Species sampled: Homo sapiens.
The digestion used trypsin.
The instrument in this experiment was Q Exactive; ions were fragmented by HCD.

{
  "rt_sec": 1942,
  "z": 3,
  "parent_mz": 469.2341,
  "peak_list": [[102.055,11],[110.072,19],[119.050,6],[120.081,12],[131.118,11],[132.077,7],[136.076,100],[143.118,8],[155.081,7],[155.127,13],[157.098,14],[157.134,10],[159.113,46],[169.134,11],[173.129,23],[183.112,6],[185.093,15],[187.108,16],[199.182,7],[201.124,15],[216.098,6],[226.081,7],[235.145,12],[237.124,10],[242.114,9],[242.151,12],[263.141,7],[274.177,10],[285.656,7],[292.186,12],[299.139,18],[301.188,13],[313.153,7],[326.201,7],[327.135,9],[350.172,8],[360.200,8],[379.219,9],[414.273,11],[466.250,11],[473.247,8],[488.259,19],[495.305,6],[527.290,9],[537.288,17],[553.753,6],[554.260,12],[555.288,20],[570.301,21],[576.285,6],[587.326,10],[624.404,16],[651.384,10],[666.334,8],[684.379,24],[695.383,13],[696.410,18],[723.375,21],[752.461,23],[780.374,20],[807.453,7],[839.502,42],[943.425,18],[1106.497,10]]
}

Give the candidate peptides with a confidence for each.
ISVYYNEASSHK(+8)
Probability correct: 0.99
Could also be: nothing close

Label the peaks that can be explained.
y1 155.13, y2 292.19, y3 379.22, y4 466.25, y5 537.29, y6 666.33, y7 780.37, y9 1106.50, y9++ 553.75, b2 201.12, y2-H2O 274.18, b2-H2O 183.11, a2 173.13, int. SVY 350.17, Imm-E 102.06, Imm-H 110.07, Imm-Y 136.08

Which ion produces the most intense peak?
That's Imm-Y at m/z 136.076, in other words the immonium ion of tyrosine.